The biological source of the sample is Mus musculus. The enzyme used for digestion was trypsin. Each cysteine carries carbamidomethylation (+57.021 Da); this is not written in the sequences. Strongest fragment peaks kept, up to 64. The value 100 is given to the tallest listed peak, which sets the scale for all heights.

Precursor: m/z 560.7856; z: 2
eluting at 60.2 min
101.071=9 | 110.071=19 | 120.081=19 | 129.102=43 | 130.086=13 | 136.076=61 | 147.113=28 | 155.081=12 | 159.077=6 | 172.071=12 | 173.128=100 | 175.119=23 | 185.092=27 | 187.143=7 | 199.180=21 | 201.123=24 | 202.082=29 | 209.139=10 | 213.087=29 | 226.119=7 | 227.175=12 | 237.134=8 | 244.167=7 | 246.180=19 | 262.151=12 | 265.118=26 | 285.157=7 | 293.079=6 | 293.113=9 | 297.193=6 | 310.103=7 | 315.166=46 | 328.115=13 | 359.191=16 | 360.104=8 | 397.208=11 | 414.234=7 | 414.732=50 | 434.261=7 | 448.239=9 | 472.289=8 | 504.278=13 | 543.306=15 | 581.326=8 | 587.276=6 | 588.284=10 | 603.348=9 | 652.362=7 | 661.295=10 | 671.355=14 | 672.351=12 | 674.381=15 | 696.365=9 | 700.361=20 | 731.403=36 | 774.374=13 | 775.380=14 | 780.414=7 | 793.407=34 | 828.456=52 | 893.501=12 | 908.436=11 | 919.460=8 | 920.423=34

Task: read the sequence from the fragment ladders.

The precursor sits at m/z 560.7856 with charge 2+, so the neutral mass is 1119.557 Da.

The y series goes from the C-terminus, and its starting value is water plus a proton (19.018):
y1 175.119: +156.101 = R
y2 262.151: +87.032 = S
y4 504.278: +242.127 = a gap that may be E + L/I, or K + N (this step gives no order)
y5 603.348: +99.070 = V
y6 674.381: +71.033 = A
y7 731.403: +57.022 = G
y8 828.456: +97.053 = P
Subtracting the last y ion from MH+: 292.11 = a gap that may be E + Y (this step gives no order)

Sequence with mass gaps: {292.11}PGAV{242.127}SR.

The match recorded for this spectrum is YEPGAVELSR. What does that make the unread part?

Gap 292.11 -> YE (292.106)
Gap 242.127 -> EL (242.127)
Whole peptide: calculated 1119.556 Da, measured 1119.557.

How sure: 99%
Peak labels: imm(Y) = 136.076 | y(8) = 828.456 | y(8)^2 = 414.732 | y(7) = 731.403 | a(2) = 265.118 | y(1) = 175.119 | y(6) = 674.381 | y(4) = 504.278 | y(2) = 262.151 | y(5) = 603.348 | b(2) = 293.113 | int. PGA = 226.119